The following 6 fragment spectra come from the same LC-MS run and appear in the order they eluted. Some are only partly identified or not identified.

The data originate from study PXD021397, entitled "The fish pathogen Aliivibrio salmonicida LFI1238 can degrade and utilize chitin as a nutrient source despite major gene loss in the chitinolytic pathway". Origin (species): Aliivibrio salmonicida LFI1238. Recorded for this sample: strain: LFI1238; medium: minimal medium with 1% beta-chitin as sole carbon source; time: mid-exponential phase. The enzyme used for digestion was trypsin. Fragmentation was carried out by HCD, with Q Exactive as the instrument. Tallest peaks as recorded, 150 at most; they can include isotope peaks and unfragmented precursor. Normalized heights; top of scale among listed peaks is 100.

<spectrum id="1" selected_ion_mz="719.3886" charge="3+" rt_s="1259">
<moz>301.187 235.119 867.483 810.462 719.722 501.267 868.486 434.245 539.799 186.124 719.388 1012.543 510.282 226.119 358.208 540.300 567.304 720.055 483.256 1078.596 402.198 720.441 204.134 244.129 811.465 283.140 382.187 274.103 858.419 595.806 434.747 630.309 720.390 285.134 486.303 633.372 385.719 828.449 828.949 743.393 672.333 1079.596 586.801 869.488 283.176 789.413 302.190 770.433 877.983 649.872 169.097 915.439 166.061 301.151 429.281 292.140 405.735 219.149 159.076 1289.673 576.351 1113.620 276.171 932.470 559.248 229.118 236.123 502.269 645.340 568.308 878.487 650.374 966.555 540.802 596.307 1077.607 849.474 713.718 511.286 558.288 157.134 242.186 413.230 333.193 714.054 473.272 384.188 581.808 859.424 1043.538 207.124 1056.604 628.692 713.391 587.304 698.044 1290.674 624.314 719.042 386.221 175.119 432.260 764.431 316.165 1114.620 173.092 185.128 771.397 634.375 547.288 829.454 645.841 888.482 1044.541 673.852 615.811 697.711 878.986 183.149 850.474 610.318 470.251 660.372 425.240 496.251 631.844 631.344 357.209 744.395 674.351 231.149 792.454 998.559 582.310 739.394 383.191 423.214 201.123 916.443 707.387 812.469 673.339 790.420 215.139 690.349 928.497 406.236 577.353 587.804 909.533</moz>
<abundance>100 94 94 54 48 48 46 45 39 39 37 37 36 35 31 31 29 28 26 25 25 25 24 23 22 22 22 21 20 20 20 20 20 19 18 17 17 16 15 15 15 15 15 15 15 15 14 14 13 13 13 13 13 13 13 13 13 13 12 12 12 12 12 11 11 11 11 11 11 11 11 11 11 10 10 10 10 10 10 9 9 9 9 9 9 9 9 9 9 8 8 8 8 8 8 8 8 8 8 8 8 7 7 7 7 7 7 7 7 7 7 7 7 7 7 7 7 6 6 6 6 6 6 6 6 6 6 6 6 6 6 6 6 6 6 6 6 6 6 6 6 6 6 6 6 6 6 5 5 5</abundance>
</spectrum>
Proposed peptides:
  TGDKVELDGKFVPHFK[+57.0215]PGK (tentative)
  TGDKVELDGKFVPH[+57.0215]FKPGK (speculative)
  TGDKVELDGKFVPHFKPGK[+57.0215] (speculative)
Assigned peaks for the leading candidate: 204.134 y2; 301.187 y3; 486.303 y4; 633.372 y5; 770.433 y6; 385.719 y6^2; 867.483 y7; 434.245 y7^2; 966.555 y8; 1113.620 y9; 649.872 y11^2; 707.387 y12^2; 828.449 y14^2; 877.983 y15^2; 159.076 b2; 274.103 b3; 402.198 b4; 501.267 b5; 630.309 b6; 743.393 b7; 858.419 b8; 915.439 b9; 1043.538 b10; 595.806 b11^2; 1289.673 b12; 645.340 b12^2; 928.497 b16^2; 186.124 y2-H2O; 283.176 y3-H2O; 384.188 b4-H2O; 483.256 b5-H2O; 586.801 b11-H2O^2; 473.272 a5; 713.391 parent-H2O^3; 719.388 parent^3; 201.123 int VE-CO; 207.124 int PH-CO; 229.118 int VE; 235.119 int PH; 244.129 int DK; 276.171 int KF; 285.134 int HF; 301.151 int GDK; 333.193 int FK[+57.0215]; 382.187 int PHF; 432.260 int GKFV; 470.251 int HFK[+57.0215]; 567.304 int PHFK[+57.0215]; 236.123 int PH iso1; 302.190 y3 iso1; 383.191 int PHF iso1; 386.221 y6^2 iso1; 434.747 y7^2 iso1; 502.269 b5 iso1; 568.308 int PHFK[+57.0215] iso1; 587.304 b11-H2O^2 iso1; 587.804 b11-H2O^2 iso2; 596.307 b11^2 iso1; 634.375 y5 iso1; 645.841 b12^2 iso1; 650.374 y11^2 iso1; 719.722 parent^3 iso1; 720.055 parent^3 iso2; 720.390 parent^3 iso3; 744.395 b7 iso1; 828.949 y14^2 iso1; 829.454 y14^2 iso2; 859.424 b8 iso1; 868.486 y7 iso1; 869.488 y7 iso2; 878.487 y15^2 iso1; 878.986 y15^2 iso2; 916.443 b9 iso1; 1044.541 b10 iso1; 1114.620 y9 iso1; 1290.674 b12 iso1

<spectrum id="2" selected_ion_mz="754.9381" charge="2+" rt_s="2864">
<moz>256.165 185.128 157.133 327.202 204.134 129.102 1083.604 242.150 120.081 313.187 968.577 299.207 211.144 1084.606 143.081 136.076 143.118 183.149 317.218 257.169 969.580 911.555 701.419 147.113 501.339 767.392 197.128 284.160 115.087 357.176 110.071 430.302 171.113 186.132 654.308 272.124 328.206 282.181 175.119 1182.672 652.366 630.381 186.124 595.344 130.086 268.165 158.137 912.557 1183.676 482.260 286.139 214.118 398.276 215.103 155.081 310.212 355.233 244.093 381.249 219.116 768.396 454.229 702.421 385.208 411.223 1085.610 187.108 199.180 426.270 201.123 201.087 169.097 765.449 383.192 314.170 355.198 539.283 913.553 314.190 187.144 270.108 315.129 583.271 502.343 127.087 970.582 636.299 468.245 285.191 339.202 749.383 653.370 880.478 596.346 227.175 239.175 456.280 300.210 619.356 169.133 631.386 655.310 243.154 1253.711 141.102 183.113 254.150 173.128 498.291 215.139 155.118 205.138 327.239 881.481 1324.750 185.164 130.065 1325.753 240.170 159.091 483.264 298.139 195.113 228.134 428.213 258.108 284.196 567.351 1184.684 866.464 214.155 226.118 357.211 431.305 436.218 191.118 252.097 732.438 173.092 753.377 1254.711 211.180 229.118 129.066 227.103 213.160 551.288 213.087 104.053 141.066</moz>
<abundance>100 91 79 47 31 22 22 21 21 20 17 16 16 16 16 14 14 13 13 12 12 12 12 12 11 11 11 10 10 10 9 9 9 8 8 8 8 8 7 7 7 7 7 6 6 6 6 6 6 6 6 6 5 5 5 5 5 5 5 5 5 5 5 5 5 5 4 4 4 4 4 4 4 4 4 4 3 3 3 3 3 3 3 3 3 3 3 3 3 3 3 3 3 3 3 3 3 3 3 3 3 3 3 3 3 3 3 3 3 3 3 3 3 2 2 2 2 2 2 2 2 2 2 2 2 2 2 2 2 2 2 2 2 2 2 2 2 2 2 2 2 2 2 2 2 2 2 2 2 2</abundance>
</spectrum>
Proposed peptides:
  AIAAVN[+0.9840]GPIAEALIGK (firm)
Assigned peaks: 147.113 y1; 204.134 y2; 317.218 y3; 430.302 y4; 501.339 y5; 630.381 y6; 701.419 y7; 911.555 y9; 456.280 y9^2; 968.577 y10; 1083.604 y11; 1182.672 y12; 1253.711 y13; 1324.750 y14; 185.128 b2; 256.165 b3; 327.202 b4; 426.270 b5; 129.102 y1-H2O; 130.086 y1-NH3; 186.124 y2-H2O; 187.108 y2-NH3; 299.207 y3-H2O; 157.133 a2; 398.276 a5; 115.087 int AA-CO; 127.087 int GP-CO; 143.081 int AA; 143.118 int AV-CO; 155.081 int GP; 171.113 int AV; 173.092 int AE-CO; 183.149 int PI-CO; 199.180 int LI-CO; 201.087 int AE; 211.144 int PI; 215.103 int VN[+0.9840]; 227.175 int LI; 242.150 int AAV; 268.165 int GPI; 270.108 int N[+0.9840]GP; 272.124 int VN[+0.9840]G; 282.181 int PIA; 284.196 int LIG; 286.139 int AVN[+0.9840]; 314.170 int IAE; 339.202 int GPIA; 355.233 int IAAV; 357.176 int AAVN[+0.9840]; 383.192 int N[+0.9840]GPI; 385.208 int IAEA; 411.223 int PIAE; 482.260 int PIAEA; 595.344 int PIAEAL; 158.137 a2 iso1; 186.132 b2 iso1; 205.138 y2 iso1; 243.154 int AAV iso1; 257.169 b3 iso1; 300.210 y3-H2O iso1; 328.206 b4 iso1; 431.305 y4 iso1; 483.264 int PIAEA iso1; 502.343 y5 iso1; 596.346 int PIAEAL iso1; 631.386 y6 iso1; 702.421 y7 iso1; 912.557 y9 iso1; 913.553 y9 iso2; 969.580 y10 iso1; 970.582 y10 iso2; 1084.606 y11 iso1; 1085.610 y11 iso2; 1183.676 y12 iso1; 1184.684 y12 iso2; 1254.711 y13 iso1; 1325.753 y14 iso1

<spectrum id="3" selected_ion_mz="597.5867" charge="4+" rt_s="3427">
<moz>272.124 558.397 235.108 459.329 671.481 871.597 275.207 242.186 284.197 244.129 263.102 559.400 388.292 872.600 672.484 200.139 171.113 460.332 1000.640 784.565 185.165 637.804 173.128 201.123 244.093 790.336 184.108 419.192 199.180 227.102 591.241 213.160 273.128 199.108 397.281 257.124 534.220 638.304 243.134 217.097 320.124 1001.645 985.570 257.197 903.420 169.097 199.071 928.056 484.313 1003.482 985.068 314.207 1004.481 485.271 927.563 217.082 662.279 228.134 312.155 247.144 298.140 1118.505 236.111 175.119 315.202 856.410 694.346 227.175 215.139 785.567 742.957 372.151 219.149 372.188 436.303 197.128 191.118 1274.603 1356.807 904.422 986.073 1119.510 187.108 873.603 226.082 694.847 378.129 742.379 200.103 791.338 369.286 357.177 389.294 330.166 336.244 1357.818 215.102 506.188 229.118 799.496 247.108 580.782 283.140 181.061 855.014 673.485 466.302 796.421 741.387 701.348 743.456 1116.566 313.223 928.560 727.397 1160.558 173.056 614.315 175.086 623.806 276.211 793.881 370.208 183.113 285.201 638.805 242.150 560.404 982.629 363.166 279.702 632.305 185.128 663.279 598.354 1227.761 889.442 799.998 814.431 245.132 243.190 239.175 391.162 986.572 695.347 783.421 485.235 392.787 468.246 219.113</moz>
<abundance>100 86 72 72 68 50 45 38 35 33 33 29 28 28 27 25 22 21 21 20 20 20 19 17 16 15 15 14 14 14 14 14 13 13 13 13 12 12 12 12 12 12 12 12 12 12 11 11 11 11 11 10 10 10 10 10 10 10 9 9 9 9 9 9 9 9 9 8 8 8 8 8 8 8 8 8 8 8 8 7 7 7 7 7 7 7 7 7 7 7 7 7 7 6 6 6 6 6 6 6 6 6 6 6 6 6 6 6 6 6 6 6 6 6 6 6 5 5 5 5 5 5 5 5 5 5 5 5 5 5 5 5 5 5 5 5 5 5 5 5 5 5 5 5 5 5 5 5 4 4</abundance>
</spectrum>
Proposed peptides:
  [+57.0215]-VDFDGAQLKENLESLLVALKK (fair)
Assigned peaks: 275.207 y2; 388.292 y3; 459.329 y4; 558.397 y5; 279.702 y5^2; 671.481 y6; 336.244 y6^2; 784.565 y7; 392.787 y7^2; 871.597 y8; 436.303 y8^2; 1000.640 y9; 1227.761 y11; 1356.807 y12; 742.957 y13^2; 799.496 y14^2; 927.563 y17^2; 985.068 y18^2; 272.124 b2; 419.192 b3; 534.220 b4; 591.241 b5; 662.279 b6; 790.336 b7; 903.420 b8; 1160.558 b10; 580.782 b10^2; 1274.603 b11; 637.804 b11^2; 694.346 b12^2; 257.197 y2-H2O; 982.629 y9-H2O; 855.014 y15-NH3^2; 244.129 a2; 171.113 int VA; 173.056 int DG; 173.128 int SL-CO; 183.113 int SL-H2O; 185.128 int AL; 185.165 int LV-CO; 199.071 int ES-H2O; 199.180 int LL-CO; 200.103 int AQ; 200.139 int NL-CO; 201.123 int SL; 213.160 int LV; 215.139 int LE-CO; 217.082 int ES; 226.082 int EN-H2O; 227.175 int LL; 228.134 int NL; 235.108 int DF-CO; 242.150 int QL; 242.186 int LK; 243.134 int LE; 244.093 int EN; 257.124 int GAQ; 263.102 int DF; 284.197 int LVA; 312.155 int LES-H2O; 313.223 int ALK; 314.207 int SLL; 320.124 int FDG; 330.166 int LES; 357.177 int ENL; 370.208 int GAQL; 372.151 int DGAQ; 372.188 int KEN; 378.129 int DFD; 391.162 int FDGA; 397.281 int LLVA; 485.271 int LKEN; 236.111 int DF-CO iso1; 243.190 int LK iso1; 245.132 a2 iso1; 273.128 b2 iso1; 276.211 y2 iso1; 285.201 int LVA iso1; 389.294 y3 iso1; 460.332 y4 iso1; 559.400 y5 iso1; 560.404 y5 iso2; 638.304 b11^2 iso1; 638.805 b11^2 iso2; 663.279 b6 iso1; 672.484 y6 iso1; 673.485 y6 iso2; 694.847 b12^2 iso1; 695.347 b12^2 iso2; 743.456 y13^2 iso1; 785.567 y7 iso1; 791.338 b7 iso1; 799.998 y14^2 iso1; 872.600 y8 iso1; 873.603 y8 iso2; 904.422 b8 iso1; 928.056 y17^2 iso1; 928.560 y17^2 iso2; 985.570 y18^2 iso1; 986.073 y18^2 iso2; 986.572 y18^2 iso3; 1001.645 y9 iso1; 1357.818 y12 iso1

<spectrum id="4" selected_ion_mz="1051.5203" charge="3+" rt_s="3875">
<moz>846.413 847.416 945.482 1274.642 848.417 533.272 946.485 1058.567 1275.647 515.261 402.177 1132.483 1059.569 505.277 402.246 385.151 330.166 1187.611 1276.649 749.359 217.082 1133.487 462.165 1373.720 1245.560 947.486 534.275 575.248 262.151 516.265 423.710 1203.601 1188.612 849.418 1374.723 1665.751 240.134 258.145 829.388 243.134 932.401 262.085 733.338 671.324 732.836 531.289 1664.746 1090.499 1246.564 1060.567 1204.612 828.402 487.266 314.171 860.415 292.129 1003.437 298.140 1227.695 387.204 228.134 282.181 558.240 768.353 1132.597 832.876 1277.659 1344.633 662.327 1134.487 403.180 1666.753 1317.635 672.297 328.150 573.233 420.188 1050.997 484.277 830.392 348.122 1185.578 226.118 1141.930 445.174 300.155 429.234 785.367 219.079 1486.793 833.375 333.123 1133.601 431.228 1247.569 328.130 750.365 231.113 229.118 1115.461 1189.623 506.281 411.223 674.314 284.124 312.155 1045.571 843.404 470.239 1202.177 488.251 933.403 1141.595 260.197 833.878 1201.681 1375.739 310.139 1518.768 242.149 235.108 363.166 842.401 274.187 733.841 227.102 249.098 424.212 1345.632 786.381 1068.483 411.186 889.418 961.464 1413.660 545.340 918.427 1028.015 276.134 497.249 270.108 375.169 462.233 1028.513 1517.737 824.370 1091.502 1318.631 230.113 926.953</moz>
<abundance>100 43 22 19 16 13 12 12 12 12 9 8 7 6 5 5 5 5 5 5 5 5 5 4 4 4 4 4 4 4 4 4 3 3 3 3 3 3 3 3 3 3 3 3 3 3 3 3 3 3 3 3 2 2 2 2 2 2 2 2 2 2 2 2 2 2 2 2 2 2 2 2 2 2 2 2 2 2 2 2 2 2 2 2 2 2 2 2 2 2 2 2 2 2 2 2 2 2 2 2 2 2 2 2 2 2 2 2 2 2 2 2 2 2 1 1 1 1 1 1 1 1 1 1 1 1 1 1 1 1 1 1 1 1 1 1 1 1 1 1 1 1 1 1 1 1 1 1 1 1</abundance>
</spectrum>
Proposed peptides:
  GLSFGAPTETEINM[+15.9949]AELVSELVPSMEQVR isolated at M+2 (firm)
Assigned peaks: 274.187 y2; 402.246 y3; 531.289 y4; 662.327 y5; 749.359 y6; 846.413 y7; 423.710 y7^2; 945.482 y8; 1058.567 y9; 1187.611 y10; 1274.642 y11; 1373.720 y12; 1486.793 y13; 258.145 b3; 462.233 b5; 533.272 b6; 860.415 b9; 961.464 b10; 1090.499 b11; 1317.635 b13; 1664.746 b16; 828.402 y7-H2O; 829.388 y7-NH3; 240.134 b3-H2O; 387.204 b4-H2O; 515.261 b6-H2O; 842.401 b9-H2O; 1185.578 b12-H2O; 505.277 a6; 217.082 int SE; 219.079 int M[+15.9949]A; 226.118 int GAP; 228.134 int IN; 235.108 int SF; 243.134 int EI; 262.085 int NM[+15.9949]; 276.134 int FGA; 292.129 int SFG; 310.139 int PTE-H2O; 312.155 int SEL-H2O; 314.171 int AEL; 328.150 int PTE; 330.166 int SEL; 333.123 int NM[+15.9949]A; 348.122 int M[+15.9949]AE; 363.166 int SFGA; 375.169 int INM[+15.9949]; 429.234 int ELVS; 445.174 int PSME; 462.165 int NM[+15.9949]AE; 558.240 int PTETE; 573.233 int PSMEQ; 671.324 int PTETEI; 672.297 int PSMEQV; 424.212 y7^2 iso1; 506.281 a6 iso1; 516.265 b6-H2O iso1; 534.275 b6 iso1; 750.365 y6 iso1; 830.392 y7-NH3 iso1; 843.404 b9-H2O iso1; 847.416 y7 iso1; 848.417 y7 iso2; 849.418 y7 iso3; 946.485 y8 iso1; 947.486 y8 iso2; 1059.569 y9 iso1; 1060.567 y9 iso2; 1091.502 b11 iso1; 1188.612 y10 iso1; 1189.623 y10 iso2; 1275.647 y11 iso1; 1276.649 y11 iso2; 1277.659 y11 iso3; 1318.631 b13 iso1; 1374.723 y12 iso1; 1665.751 b16 iso1; 1666.753 b16 iso2

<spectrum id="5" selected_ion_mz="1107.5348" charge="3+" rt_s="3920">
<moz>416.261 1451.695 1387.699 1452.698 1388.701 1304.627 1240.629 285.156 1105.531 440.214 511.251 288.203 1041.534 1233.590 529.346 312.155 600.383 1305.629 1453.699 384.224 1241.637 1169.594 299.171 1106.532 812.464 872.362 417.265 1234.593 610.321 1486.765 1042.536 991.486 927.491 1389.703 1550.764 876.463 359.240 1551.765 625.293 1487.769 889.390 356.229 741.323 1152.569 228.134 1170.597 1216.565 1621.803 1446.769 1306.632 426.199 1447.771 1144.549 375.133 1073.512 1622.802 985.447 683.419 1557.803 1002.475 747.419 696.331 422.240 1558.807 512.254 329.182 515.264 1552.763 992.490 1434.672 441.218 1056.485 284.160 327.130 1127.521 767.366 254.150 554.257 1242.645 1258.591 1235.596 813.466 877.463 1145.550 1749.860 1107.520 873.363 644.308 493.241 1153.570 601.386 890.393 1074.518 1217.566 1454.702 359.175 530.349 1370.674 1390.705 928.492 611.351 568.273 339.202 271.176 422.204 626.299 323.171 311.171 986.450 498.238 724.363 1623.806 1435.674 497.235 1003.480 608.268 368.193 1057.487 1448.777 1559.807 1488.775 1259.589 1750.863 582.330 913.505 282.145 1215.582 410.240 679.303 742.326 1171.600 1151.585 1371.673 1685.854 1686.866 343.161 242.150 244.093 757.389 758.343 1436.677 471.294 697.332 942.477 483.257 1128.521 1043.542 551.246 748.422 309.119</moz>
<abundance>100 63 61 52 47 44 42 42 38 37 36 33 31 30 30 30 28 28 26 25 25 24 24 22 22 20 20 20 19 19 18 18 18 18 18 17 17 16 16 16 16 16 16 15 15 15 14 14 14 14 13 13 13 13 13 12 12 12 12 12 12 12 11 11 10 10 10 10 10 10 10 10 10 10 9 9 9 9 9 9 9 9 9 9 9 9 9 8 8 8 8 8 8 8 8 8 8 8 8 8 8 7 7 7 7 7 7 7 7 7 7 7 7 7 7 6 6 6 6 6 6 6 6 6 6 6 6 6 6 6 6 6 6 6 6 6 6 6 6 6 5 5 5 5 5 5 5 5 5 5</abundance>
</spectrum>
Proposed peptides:
  GLNVMENMLAANPDVQAVFAQNDEM[+15.9949]ALGALR isolated at M+2 (good)
Assigned peaks: 288.203 y2; 359.240 y3; 416.261 y4; 529.346 y5; 600.383 y6; 747.419 y7; 876.463 y8; 991.486 y9; 1105.531 y10; 1233.590 y11; 1304.627 y12; 1451.695 y13; 1550.764 y14; 1621.803 y15; 1749.860 y16; 285.156 b3; 384.224 b4; 515.264 b5; 644.308 b6; 758.343 b7; 889.390 b8; 1002.475 b9; 1073.512 b10; 1144.549 b11; 1258.591 b12; 271.176 y2-NH3; 683.419 y7-CH4SO; 812.464 y8-CH4SO; 927.491 y9-CH4SO; 1041.534 y10-CH4SO; 1169.594 y11-CH4SO; 1215.582 y11-H2O; 1216.565 y11-NH3; 1240.629 y12-CH4SO; 1387.699 y13-CH4SO; 1434.672 y13-NH3; 1486.765 y14-CH4SO; 767.366 y14-NH3^2; 1557.803 y15-CH4SO; 1685.854 y16-CH4SO; 498.238 b5-NH3; 741.323 b7-NH3; 872.362 b8-NH3; 985.447 b9-NH3; 1056.485 b10-NH3; 1127.521 b11-NH3; 356.229 a4; 228.134 int LN; 242.150 int ALG; 244.093 int EN; 299.171 int VQA; 312.155 int PDV; 327.130 int NPD; 343.161 int DVQ; 359.175 int NML; 375.133 int MEN; 426.199 int NPDV; 440.214 int PDVQ; 511.251 int PDVQA; 610.321 int PDVQAV; 417.265 y4 iso1; 441.218 int PDVQ iso1; 512.254 int PDVQA iso1; 530.349 y5 iso1; 601.386 y6 iso1; 742.326 b7-NH3 iso1; 748.422 y7 iso1; 813.466 y8-CH4SO iso1; 873.363 b8-NH3 iso1; 877.463 y8 iso1; 890.393 b8 iso1; 928.492 y9-CH4SO iso1; 986.450 b9-NH3 iso1; 992.490 y9 iso1; 1003.480 b9 iso1; 1042.536 y10-CH4SO iso1; 1043.542 y10-CH4SO iso2; 1057.487 b10-NH3 iso1; 1074.518 b10 iso1; 1106.532 y10 iso1; 1128.521 b11-NH3 iso1; 1145.550 b11 iso1; 1170.597 y11-CH4SO iso1; 1171.600 y11-CH4SO iso2; 1217.566 y11-NH3 iso1; 1234.593 y11 iso1; 1235.596 y11 iso2; 1241.637 y12-CH4SO iso1; 1242.645 y12-CH4SO iso2; 1259.589 b12 iso1; 1305.629 y12 iso1; 1306.632 y12 iso2; 1388.701 y13-CH4SO iso1; 1389.703 y13-CH4SO iso2; 1390.705 y13-CH4SO iso3; 1435.674 y13-NH3 iso1; 1436.677 y13-NH3 iso2; 1452.698 y13 iso1; 1453.699 y13 iso2; 1454.702 y13 iso3; 1487.769 y14-CH4SO iso1; 1488.775 y14-CH4SO iso2; 1551.765 y14 iso1; 1552.763 y14 iso2; 1558.807 y15-CH4SO iso1; 1559.807 y15-CH4SO iso2; 1622.802 y15 iso1; 1623.806 y15 iso2; 1686.866 y16-CH4SO iso1; 1750.863 y16 iso1

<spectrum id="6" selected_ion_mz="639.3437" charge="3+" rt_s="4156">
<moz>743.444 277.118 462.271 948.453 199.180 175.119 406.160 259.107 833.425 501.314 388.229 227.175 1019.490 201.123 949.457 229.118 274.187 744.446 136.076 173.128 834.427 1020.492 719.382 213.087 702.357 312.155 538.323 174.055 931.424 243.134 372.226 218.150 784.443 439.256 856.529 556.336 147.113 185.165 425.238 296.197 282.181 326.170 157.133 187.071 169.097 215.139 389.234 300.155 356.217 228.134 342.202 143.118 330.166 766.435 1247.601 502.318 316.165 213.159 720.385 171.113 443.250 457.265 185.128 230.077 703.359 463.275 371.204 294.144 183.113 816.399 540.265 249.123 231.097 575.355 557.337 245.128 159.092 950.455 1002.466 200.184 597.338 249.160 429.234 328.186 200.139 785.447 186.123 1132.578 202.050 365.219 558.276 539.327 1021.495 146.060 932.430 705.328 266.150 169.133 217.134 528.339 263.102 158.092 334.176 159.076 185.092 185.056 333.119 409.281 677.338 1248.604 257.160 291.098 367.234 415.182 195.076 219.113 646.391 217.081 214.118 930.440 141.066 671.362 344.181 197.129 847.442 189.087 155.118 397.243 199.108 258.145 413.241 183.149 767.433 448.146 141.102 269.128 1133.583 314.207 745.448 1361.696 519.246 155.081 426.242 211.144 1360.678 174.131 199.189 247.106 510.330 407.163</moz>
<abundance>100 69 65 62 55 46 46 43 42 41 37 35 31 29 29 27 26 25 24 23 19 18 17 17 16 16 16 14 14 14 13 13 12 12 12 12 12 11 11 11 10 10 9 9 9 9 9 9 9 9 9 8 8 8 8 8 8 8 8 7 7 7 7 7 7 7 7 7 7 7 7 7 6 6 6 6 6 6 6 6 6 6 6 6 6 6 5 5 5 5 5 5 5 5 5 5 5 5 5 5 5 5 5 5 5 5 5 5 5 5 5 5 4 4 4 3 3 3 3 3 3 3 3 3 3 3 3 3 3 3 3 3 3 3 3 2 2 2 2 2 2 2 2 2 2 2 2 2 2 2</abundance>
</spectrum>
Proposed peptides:
  LLETVLDLADNW[+31.9898]LNVR (good)
Assigned peaks: 175.119 y1; 274.187 y2; 388.229 y3; 501.314 y4; 719.382 y5; 833.425 y6; 948.453 y7; 1019.490 y8; 1132.578 y9; 1247.601 y10; 1360.678 y11; 227.175 b2; 356.217 b3; 457.265 b4; 556.336 b5; 784.443 b7; 158.092 y1-NH3; 257.160 y2-NH3; 371.204 y3-NH3; 702.357 y5-NH3; 816.399 y6-NH3; 930.440 y7-H2O; 931.424 y7-NH3; 1002.466 y8-NH3; 558.276 y9-NH3^2; 439.256 b4-H2O; 538.323 b5-H2O; 766.435 b7-H2O; 199.180 a2; 528.339 a5; 296.197 int TVL-H2O; 300.155 int DLA; 312.155 int ETV-H2O; 314.207 int TVL; 326.170 int LET-H2O; 328.186 int VLD; 330.166 int ETV; 342.202 int LDL; 344.181 int LET; 413.241 int LDLA; 415.182 int DLAD; 429.234 int TVLD; 443.250 int LETV; 448.146 int DNW[+31.9898]; 159.092 imm. W; 200.184 a2 iso1; 389.234 y3 iso1; 502.318 y4 iso1; 539.327 b5-H2O iso1; 557.337 b5 iso1; 703.359 y5-NH3 iso1; 720.385 y5 iso1; 767.433 b7-H2O iso1; 785.447 b7 iso1; 834.427 y6 iso1; 932.430 y7-NH3 iso1; 949.457 y7 iso1; 950.455 y7 iso2; 1020.492 y8 iso1; 1021.495 y8 iso2; 1133.583 y9 iso1; 1248.604 y10 iso1